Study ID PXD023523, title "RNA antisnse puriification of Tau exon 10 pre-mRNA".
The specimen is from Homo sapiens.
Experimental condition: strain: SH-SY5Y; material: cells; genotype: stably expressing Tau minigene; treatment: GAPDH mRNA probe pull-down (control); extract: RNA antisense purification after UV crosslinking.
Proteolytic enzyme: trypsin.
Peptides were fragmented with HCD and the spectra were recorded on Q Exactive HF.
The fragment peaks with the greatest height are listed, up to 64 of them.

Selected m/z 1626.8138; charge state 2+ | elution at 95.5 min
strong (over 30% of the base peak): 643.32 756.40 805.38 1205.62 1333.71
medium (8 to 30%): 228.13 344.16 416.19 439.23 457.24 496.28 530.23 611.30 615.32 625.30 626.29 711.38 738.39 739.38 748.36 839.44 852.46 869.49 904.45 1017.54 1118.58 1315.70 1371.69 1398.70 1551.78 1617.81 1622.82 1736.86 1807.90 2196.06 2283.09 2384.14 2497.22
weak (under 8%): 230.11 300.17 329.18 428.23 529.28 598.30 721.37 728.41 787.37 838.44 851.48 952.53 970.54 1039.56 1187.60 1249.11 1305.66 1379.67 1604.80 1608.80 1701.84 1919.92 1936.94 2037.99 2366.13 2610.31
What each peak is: 496.28: y4 | 611.30: y5 +D | 748.36: y6 +H | 805.38: y7 +G | 904.45: y8 +V | 1017.54: y9 +L | 1118.58: y10 +T | 1205.62: y11 +S | 1333.71: y12 +K | 1551.78: y13 +W[+31.9898] | 1622.82: y14 +A | 1736.86: y15 +N | 1807.90: y16 +A | 1936.94: y17 +E | 2037.99: y18 +T | 2196.06: y20 +GT | 2283.09: y21 +S | 2384.14: y22 +T | 2497.22: y23 +L | 1249.11: y23^2 | 2610.31: y24 +L | 1305.66: y24^2 | 1398.70: y25^2 +W | 228.13: b2 +IN | 329.18: b3 +T | 457.24: b4 +Q | 643.32: b5 +W | 756.40: b6 +L | 869.49: b7 +L | 970.54: b8 +T | 1701.84: b16 | 1919.92: b17 +W[+31.9898] | 787.37: y7-18 | 1187.60: y11-18 | 1315.70: y12-18 | 1604.80: y14-18 | 2366.13: y22-18 | 439.23: b4-18 | 625.30: b5-18 | 626.29: b5-17 | 738.39: b6-18 | 739.38: b6-17 | 851.48: b7-18 | 852.46: b7-17 | 952.53: b8-18 | 1039.56: b9-18 | 615.32: a5 | 728.41: a6 | 1617.81: p-18^2 | 230.11: int. TQ | 300.17: int. WL | 344.16: int. NTQ | 416.19: int. TQW | 428.23: int. QWL | 529.28: int. TQWL | 530.23: int. NTQW
Candidate: INTQWLLTSGTTEANAW[+31.9898]KSTLVGHDTFTK - fairly high
Modifications: dioxidation on W17
Chemical formula: C144H222N38O48
Monoisotopic mass: 3251.6099 Da
Precursor mass error: +1.0 ppm
Explained intensity: 93%
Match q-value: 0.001
Protein match: Streptavidin (P22629)
Taxon: Streptomyces avidinii
Precursor neutral mass: 3251.613 Da